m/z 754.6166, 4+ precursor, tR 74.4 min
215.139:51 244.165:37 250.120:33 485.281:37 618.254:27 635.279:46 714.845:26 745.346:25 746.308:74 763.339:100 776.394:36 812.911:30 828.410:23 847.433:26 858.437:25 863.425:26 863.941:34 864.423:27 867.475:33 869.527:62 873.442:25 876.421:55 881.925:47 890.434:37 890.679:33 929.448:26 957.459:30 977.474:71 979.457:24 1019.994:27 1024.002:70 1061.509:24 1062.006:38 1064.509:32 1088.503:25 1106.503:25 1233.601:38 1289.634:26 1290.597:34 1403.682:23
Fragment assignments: 250.120 = y2+, 618.254 = y5-NH3+, 635.279 = y5+, 746.308 = y6-NH3+, 763.339 = y6+, 876.421 = y7+, 881.925 = b15++, 977.474 = y8+, 1019.994 = b17++, 1061.509 = b18-H2O++, 1062.006 = b18-NH3++, 1088.503 = y9-H2O+, 1106.503 = y9+
Peptide call: LAETTDKVKQGFWEEFETLQQQECK [good, 90%]
Calculated monoisotopic mass: 3014.4332 Da
Precursor mass error: +1.4 ppm
Intensity explained: 40%
From protein: Tyrosine-protein phosphatase non-receptor type 11 (PTPN11, Q06124)
Residues: 236-260
Organism: Homo sapiens
Precursor neutral mass: 3014.437 Da
Stretches of unproven order: L1-E15, Q21-E23, C24-K25

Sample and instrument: The analysed material came from Homo sapiens. Recorded for this sample: strain: HEK293; material: cell lysate; extract: GFP-Trap affinity pull-down. Proteolytic enzyme: trypsin. Fragment spectra were generated by HCD and measured on Q Exactive HF-X.